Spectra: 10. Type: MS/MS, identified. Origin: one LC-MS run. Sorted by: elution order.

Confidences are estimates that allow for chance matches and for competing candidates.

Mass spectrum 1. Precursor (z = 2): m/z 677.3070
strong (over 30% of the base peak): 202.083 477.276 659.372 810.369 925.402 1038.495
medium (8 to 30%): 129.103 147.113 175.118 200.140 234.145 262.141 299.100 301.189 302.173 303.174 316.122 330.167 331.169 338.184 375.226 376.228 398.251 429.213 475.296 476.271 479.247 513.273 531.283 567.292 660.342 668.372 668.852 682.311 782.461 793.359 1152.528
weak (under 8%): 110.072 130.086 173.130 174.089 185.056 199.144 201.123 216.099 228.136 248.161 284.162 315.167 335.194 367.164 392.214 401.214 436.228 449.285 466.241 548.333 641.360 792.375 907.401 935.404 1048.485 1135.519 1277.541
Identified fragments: 174.089 a2; 175.118 y1; 185.056 b2-NH3; 200.140 NL-CO internal; 202.083 b2; 228.136 NL internal; 299.100 b3-NH3; 316.122 b3; 338.184 y2; 401.214 a4; 429.213 b4; 466.241 y3; 567.292 y4; 682.311 y5; 792.375 y6-H2O; 793.359 y6-NH3; 810.369 y6; 907.401 y7-H2O; 925.402 y7; 1038.495 y8; 1135.519 y9-NH3; 1152.528 y9
Assignment: SNNLDQDTQYR
ID confidence: very high, 99%

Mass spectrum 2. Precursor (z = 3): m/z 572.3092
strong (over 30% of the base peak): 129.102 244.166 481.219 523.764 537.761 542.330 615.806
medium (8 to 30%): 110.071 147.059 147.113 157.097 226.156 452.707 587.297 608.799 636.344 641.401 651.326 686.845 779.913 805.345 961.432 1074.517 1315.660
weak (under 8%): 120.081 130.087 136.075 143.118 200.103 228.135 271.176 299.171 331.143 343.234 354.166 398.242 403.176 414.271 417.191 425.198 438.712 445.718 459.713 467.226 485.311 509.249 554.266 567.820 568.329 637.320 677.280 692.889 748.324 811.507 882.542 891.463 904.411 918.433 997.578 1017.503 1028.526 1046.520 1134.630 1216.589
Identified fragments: 110.071 imm H; 129.102 a2; 130.087 y1-NH3; 147.113 y1; 157.097 b2; 200.103 GAA internal; 226.156 y2-H2O; 228.135 VGA internal; 244.166 y2; 299.171 VGAA internal; 331.143 b3; 343.234 y3; 414.271 y4; 417.191 b7++; 425.198 C[+71.0371]LH internal; 452.707 b8++; 481.219 b9++; 485.311 y5; 537.761 b10++; 542.330 y6; 567.820 y12++; 587.297 b11++; 615.806 b12++; 636.344 y13++; 641.401 y7; 651.326 b13++; 686.845 b14++; 692.889 y14++; 779.913 y15++; 811.507 y9; 882.542 y10; 904.411 b8; 961.432 b9; 997.578 y11; 1046.520 a10; 1074.517 b10; 1134.630 y12
Assignment: GVC[+71.0371]LHHDAGLVGAAVPK
ID confidence: high, 90%

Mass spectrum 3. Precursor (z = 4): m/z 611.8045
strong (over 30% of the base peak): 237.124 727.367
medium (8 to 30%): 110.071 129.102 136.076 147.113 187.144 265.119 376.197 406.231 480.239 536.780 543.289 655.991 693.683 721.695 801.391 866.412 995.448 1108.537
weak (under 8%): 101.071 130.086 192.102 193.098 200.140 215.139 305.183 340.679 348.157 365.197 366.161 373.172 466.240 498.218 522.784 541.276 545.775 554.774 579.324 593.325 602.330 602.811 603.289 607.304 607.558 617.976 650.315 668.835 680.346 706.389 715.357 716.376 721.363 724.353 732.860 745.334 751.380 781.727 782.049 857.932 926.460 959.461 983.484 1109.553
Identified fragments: 101.071 imm Q; 110.071 imm H; 129.102 y1-H2O; 130.086 y1-NH3; 136.076 imm Y; 147.113 y1; 187.144 TI-CO internal; 200.140 y2-H2O; 215.139 TI internal; 237.124 a2; 265.119 b2; 305.183 y3; 340.679 y6++; 348.157 b3-H2O; 365.197 INH internal; 366.161 b3; 376.197 y7++; 406.231 y4; 466.240 TINH internal; 543.289 y5; 545.775 b9-H2O++; 554.774 b9++; 602.811 y11-NH3++; 603.289 b10-H2O++; 607.304 prec-H2O++++; 607.558 prec-NH3++++; 617.976 y16+++; 655.991 y17+++; 668.835 b11++; 680.346 y6; 693.683 y18+++; 716.376 b12-H2O++; 724.353 y13-NH3++; 727.367 y19+++; 732.860 y13++; 751.380 y7; 781.727 y20+++; 801.391 y14++; 857.932 y15++; 866.412 y8; 926.460 y16++; 983.484 y17++; 995.448 y9
Assignment: TYTINHIHQDILEDAHHTSAK
ID confidence: very high, 99%

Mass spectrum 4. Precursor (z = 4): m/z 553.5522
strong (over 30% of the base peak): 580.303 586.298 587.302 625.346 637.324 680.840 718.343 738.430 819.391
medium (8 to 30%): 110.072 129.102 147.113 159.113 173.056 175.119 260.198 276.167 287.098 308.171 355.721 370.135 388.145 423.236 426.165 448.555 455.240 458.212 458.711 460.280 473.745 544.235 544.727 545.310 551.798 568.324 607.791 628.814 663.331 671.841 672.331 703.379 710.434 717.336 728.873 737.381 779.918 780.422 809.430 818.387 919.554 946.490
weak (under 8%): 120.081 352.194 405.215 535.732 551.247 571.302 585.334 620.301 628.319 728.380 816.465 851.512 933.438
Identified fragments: 110.072 imm H; 120.081 imm F; 129.102 y1-H2O; 147.113 y1; 260.198 y2; 308.171 b3; 405.215 y7++; 455.240 b4; 473.745 y8++; 551.798 y10++; 568.324 b5; 571.302 y11-H2O++; 580.303 y11++; 585.334 y5; 625.346 b6; 628.319 y12-H2O++; 628.814 y12-NH3++; 637.324 y12++; 671.841 y13-H2O++; 672.331 y13-NH3++; 680.840 y13++; 710.434 a7; 728.380 y14-H2O++; 728.873 y14-NH3++; 737.381 y14++; 738.430 b7; 809.430 y7; 851.512 b8; 946.490 y8
Assignment: AVHFLGLLSNGGVHSHTSHLK
ID confidence: very high, 99%
Likely co-fragmented peptide: DGNTMYFTR [z=2] - 173.056 b2; 175.119 y1; 276.167 y2; 287.098 b3; 388.145 b4; 423.236 y3; 586.298 y4; 717.336 y5; 818.387 y6

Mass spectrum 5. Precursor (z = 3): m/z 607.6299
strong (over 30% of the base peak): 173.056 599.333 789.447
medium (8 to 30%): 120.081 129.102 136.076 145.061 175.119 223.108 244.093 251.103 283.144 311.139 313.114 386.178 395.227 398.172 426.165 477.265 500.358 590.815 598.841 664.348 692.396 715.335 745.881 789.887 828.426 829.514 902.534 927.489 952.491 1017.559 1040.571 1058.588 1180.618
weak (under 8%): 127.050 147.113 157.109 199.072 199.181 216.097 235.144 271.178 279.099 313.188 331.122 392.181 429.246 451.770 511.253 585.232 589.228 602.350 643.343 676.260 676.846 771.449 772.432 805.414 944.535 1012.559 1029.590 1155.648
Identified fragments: 120.081 imm F; 129.102 y1-H2O; 136.076 imm Y; 145.061 a2; 147.113 y1; 173.056 b2; 216.097 a3; 223.108 SY-CO internal; 244.093 b3; 251.103 SY internal; 279.099 YD internal; 283.144 YF-CO internal; 311.139 YF internal; 313.114 b4-H2O; 313.188 PSK internal; 331.122 b4; 392.181 YDI internal; 395.227 y7++; 398.172 SYF internal; 426.165 FYD internal; 451.770 y8++; 477.265 y4; 589.228 YFYD internal; 590.815 y10++; 643.343 PSKTQT internal; 664.348 y11++; 692.396 y6; 745.881 y12++; 789.447 y7; 902.534 y8; 1017.559 y9; 1180.618 y10
Assignment: DGASYFYDIPSKTQTK
ID confidence: very high, 99%
Likely co-fragmented peptide: RNDISELVLR [z=2] - 175.119 y1; 386.178 b3; 500.358 y4; 715.335 b6; 828.426 b7; 829.514 y7; 927.489 b8; 944.535 y8; 1040.571 b9; 1058.588 y9

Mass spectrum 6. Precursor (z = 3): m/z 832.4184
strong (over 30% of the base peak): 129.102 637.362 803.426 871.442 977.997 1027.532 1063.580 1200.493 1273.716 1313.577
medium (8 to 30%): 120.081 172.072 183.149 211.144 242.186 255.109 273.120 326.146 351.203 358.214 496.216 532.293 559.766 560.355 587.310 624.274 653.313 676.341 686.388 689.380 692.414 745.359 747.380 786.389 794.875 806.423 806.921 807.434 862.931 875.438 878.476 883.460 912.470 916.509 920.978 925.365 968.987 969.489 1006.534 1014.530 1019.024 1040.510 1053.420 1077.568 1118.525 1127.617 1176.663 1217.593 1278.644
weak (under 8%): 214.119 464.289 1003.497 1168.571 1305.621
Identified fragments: 559.766 b9++; 587.310 y10-H2O++; 676.341 b5; 692.414 y5; 745.359 b13++; 747.380 b6; 807.434 y6; 875.438 b7; 878.476 y7; 1003.497 b8; 1006.534 y8; 1077.568 y9; 1118.525 b9; 1217.593 b10; 1278.644 y11
Assignment: LRYDQAQQDVSNAQADYQIIR
ID confidence: very high, 99%
Likely co-fragmented peptide: GNTATNATKPAKVETGAEVNVPLFINEGDKIK [z=4] - 172.072 b2; 273.120 b3; 689.380 y6; 803.426 y7; 916.509 y8; 1063.580 y9; 1176.663 y10; 1273.716 y11

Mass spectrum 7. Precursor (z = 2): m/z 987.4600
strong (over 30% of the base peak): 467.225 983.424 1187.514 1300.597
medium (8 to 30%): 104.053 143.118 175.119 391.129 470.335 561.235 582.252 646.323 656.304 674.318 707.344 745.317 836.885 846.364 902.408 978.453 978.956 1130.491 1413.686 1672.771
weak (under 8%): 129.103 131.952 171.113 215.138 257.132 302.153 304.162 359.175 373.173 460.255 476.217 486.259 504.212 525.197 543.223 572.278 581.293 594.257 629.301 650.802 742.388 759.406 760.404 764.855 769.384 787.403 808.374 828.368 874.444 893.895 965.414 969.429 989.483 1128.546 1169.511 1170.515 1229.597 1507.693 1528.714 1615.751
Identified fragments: 104.053 imm M; 143.118 a2; 171.113 b2; 175.119 y1; 302.153 b3; 304.162 y2; 359.175 b4; 373.173 GSDL internal; 391.129 MGSD internal; 467.225 y3; 543.223 b6-H2O; 561.235 b6; 582.252 y4; 594.257 y9++; 646.323 a7; 650.802 y10++; 656.304 b7-H2O; 674.318 b7; 707.344 y11++; 745.317 y5; 759.406 a8; 764.855 y12++; 787.403 b8; 808.374 y13++; 836.885 y14++; 846.364 y6; 893.895 y15-NH3++; 902.408 y15++; 965.414 y7-H2O; 978.453 prec-H2O++; 978.956 prec-H2O++ 13C; 983.424 y7; 1128.546 b11; 1130.491 y8; 1169.511 y9-H2O; 1170.515 y9-H2O 13C; 1187.514 y9; 1229.597 b12; 1300.597 y10; 1413.686 y11; 1507.693 b14; 1528.714 y12; 1615.751 y13; 1672.771 y14
Assignment: GLMGSDLIGFHTYDYER
ID confidence: very high, 99%

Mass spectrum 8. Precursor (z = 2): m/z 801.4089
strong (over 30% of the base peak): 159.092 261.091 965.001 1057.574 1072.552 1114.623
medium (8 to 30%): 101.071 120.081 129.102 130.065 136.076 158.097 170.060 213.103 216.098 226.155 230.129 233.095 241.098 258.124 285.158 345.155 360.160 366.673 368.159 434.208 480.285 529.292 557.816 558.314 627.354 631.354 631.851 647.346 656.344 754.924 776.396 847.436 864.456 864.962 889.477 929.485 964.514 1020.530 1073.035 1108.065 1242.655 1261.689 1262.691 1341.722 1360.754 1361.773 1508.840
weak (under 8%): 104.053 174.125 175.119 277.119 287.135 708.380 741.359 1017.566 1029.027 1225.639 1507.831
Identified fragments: 101.071 imm Q; 104.053 imm M; 120.081 imm F; 129.102 y1-H2O; 136.076 imm Y; 233.095 a2; 261.091 b2; 285.158 VGQ internal; 360.160 b3; 368.159 GYF internal; 480.285 y4; 529.292 y9++; 627.354 y5; 741.359 PIGYFY internal; 847.436 y7; 1057.574 y9; 1225.639 y11-NH3; 1242.655 y11; 1341.722 y12
Assignment: MEVGQPIGYFYGLK
ID confidence: high, 90%
Likely co-fragmented peptide: WASQAEGYFVFPKLEGTISNR [z=3] - 175.119 y1; 258.124 b2; 345.155 b3; 647.346 y6; 776.396 y7; 889.477 y8; 1017.566 y9; 1114.623 y10; 1261.689 y11; 1360.754 y12; 1507.831 y13

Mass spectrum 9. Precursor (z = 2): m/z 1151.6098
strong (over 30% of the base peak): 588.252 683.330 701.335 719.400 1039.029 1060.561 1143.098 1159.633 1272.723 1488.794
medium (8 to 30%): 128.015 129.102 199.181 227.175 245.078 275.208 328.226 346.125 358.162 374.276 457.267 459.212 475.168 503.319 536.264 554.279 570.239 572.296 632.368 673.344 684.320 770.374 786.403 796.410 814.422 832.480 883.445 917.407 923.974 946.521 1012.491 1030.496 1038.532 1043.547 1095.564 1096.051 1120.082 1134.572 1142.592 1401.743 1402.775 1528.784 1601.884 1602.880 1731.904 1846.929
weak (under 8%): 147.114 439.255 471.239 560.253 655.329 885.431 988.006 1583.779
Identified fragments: 129.102 y1-H2O; 147.114 y1; 199.181 a2; 227.175 b2; 245.078 ED internal; 275.208 y2; 328.226 b3; 346.125 TED internal; 358.162 DEI internal; 374.276 y3; 439.255 b4-H2O; 457.267 b4; 459.212 LTED internal; 475.168 TEDE internal; 503.319 y4; 554.279 b5-H2O; 572.296 b5; 632.368 y5; 673.344 a6; 683.330 b6-H2O; 701.335 b6; 719.400 y6; 796.410 b7-H2O; 814.422 b7; 832.480 y7; 883.445 b8-H2O; 946.521 y8; 988.006 y17++; 1012.491 b9-H2O; 1030.496 b9; 1038.532 y18++; 1039.029 y18++ 13C; 1043.547 y9-NH3; 1060.561 y9; 1142.592 prec-H2O++; 1143.098 prec-NH3++; 1159.633 y10; 1272.723 y11; 1401.743 y12; 1488.794 y13; 1601.884 y14; 1602.880 y14 13C
Assignment: ILTEDEISELVNNLSEEVKK
ID confidence: very high, 99%

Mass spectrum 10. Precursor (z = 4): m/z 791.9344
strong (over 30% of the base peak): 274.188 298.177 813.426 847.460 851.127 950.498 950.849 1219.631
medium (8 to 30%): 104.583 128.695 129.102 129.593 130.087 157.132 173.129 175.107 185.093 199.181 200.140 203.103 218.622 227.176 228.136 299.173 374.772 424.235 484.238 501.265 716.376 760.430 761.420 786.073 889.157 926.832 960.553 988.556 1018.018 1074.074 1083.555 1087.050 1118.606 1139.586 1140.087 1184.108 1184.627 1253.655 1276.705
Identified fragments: 175.107 a2; 185.093 b2-H2O; 199.181 II-CO internal; 200.140 NI-CO internal; 203.103 b2; 227.176 II internal; 228.136 NI internal; 274.188 y2; 298.177 b3-H2O; 299.173 LAN internal; 424.235 y8++; 484.238 b5-NH3; 501.265 b5; 760.430 y7; 813.426 y22+++; 847.460 y8; 851.127 y23+++; 926.832 y25+++; 950.498 y26+++; 960.553 y9; 1118.606 y11; 1184.108 y21++; 1219.631 y22++
Assignment: TTLANIIANEIDRPFYTLSAISSGVKDVR
ID confidence: high, 90%

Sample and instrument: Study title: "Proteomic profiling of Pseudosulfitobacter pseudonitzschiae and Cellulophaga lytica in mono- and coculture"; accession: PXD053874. Organisms in this study: Cellulophaga lytica and Pseudosulfitobacter pseudonitzschiae. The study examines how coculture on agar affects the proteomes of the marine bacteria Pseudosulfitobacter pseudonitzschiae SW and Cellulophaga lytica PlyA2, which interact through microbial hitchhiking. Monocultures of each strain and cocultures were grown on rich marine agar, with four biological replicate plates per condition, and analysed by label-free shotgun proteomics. Conditions of this sample: material: cells from agar colonies; medium: RMAR agar (1.2% agar). Cleavage enzyme: trypsin. Recorded with HCD fragmentation (instrument: Orbitrap Exploris 480).